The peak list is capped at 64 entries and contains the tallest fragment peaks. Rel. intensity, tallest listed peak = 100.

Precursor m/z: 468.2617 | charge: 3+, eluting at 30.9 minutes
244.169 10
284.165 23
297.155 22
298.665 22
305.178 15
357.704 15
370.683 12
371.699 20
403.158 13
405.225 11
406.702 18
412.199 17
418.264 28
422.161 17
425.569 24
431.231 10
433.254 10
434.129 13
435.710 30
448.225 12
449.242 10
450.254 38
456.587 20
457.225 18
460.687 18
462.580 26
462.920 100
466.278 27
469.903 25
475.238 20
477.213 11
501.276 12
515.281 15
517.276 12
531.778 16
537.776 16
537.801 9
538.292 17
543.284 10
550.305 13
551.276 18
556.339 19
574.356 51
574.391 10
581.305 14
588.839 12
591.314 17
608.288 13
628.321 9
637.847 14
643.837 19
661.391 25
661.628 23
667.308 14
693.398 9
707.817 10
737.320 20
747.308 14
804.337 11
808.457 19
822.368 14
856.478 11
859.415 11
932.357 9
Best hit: KLSHEFSGVLTGK (0.99)
Molecular formula: C63H103N17O19
Share of listed intensity explained: 27%
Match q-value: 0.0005
Observed mass: 1401.763 Da
Residues the ladder does not order: G8-V9, T11-K13
Peak assignments: [(305.178, "y3"), (371.699, "b6^2+"), (406.702, "b7-NH3^2+"), (418.264, "y4"), (449.242, "b4-NH3"), (462.580, "precursor-NH3^3+"), (466.278, "b4"), (537.776, "y10^2+"), (556.339, "y6-H2O"), (574.356, "y6"), (581.305, "y11^2+"), (591.314, "b11-H2O^2+"), (637.847, "y12^2+"), (661.391, "y7"), (808.457, "y8")]

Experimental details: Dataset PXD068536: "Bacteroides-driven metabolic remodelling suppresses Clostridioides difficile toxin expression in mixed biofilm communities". The sample was sourced from Phocaeicola dorei CL02T00C15. Conditions of this sample: strain: CL02T00C15; medium: SAB+ broth. The digestion used trypsin. Instrument used: timsTOF Pro.